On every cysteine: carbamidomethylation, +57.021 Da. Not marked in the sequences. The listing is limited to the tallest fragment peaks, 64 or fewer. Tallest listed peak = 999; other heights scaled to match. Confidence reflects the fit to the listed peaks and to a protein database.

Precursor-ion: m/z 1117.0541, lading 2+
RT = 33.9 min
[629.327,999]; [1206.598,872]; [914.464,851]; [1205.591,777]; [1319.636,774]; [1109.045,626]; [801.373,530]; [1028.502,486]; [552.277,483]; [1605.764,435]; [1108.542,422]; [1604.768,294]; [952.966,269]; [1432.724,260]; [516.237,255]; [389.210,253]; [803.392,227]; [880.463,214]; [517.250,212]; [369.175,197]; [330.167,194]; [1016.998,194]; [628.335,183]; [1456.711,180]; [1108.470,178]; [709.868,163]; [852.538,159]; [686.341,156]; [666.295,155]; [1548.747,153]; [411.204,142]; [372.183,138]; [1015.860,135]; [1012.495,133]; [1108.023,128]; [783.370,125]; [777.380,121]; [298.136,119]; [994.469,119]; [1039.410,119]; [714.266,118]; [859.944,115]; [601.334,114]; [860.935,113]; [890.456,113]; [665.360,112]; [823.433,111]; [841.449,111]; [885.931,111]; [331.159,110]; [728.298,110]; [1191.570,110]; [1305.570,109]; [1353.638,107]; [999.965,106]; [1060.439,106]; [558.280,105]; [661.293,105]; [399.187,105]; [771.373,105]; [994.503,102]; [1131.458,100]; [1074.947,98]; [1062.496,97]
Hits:
- SLEWIGDINPNNGGTIYNQK	confident
Chemical formula: C98H149N27O33 | Share of listed intensity explained: 62% | Backbone bonds with an ion: 15 of 19 | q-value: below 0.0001 | Protein match: Immunoglobulin heavy variable V1-18 (Ighv1-18, A0A0A6YXN4) | Residues: 63-82 | Species: Mus musculus | Precursor neutral mass: 2232.094 Da
Fragment matches:
- y3+, 389.210
- y4+, 552.277
- y5+, 665.360
- y7+, 823.433
- y8+, 880.463
- y9+, 994.503
- y10+, 1108.542
- y11+, 1205.591
- y12+, 1319.636
- y13+, 1432.724
- y15+, 1604.768
- y18++, 1016.998
- b3+, 330.167
- b4+, 516.237
- b5+, 629.327
- b6+, 686.341
- b7+, 801.373
- b8+, 914.464
- b9+, 1028.502
- b12+, 1353.638
- y3-NH3+, 372.183
- b7-H2O+, 783.370
- a5+, 601.334
- p-H2O++, 1108.023
- y11+ M+1, 1206.598
- y15+ M+1, 1605.764

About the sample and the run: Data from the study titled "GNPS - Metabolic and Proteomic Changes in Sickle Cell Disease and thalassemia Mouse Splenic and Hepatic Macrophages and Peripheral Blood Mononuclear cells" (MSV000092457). Sampled organism(s): Mus musculus. The sample: material: spleen macrophages; health: beta-thalassemia; genotype: Hbbth3/+ (heterozygous beta1/beta2 globin deletion). The proteins were cleaved with trypsin. The mass spectrometer used for acquisition was timsTOF Pro 2.